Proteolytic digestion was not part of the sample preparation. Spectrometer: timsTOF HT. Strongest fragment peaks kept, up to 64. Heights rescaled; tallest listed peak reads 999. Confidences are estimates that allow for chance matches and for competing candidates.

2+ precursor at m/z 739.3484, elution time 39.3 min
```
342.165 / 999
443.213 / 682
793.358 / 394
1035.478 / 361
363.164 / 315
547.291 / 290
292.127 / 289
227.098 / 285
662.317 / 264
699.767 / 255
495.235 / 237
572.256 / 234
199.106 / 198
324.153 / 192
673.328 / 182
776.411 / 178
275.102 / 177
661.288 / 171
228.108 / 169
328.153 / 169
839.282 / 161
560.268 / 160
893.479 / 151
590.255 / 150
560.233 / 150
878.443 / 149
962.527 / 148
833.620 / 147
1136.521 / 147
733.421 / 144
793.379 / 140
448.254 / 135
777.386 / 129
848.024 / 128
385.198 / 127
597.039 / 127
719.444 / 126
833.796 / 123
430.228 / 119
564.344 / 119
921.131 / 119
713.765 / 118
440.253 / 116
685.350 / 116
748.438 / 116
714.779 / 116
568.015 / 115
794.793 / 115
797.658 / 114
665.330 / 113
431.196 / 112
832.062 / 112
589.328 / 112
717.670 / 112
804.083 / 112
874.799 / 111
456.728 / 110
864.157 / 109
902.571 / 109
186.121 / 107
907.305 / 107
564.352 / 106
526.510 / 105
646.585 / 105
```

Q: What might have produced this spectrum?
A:
#1 YQALADMLETPEP (99%)

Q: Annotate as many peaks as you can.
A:
internal-TP	199.106
y2-H2O	227.098
b2-NH3	275.102
b2	292.127
y3-H2O	324.153
y3	342.165
b3	363.164
internal-LADM	431.196
y4	443.213
b5	547.291
y5	572.256
b6	662.317
y6	685.350
b7	793.358
b9	1035.478
b10	1136.521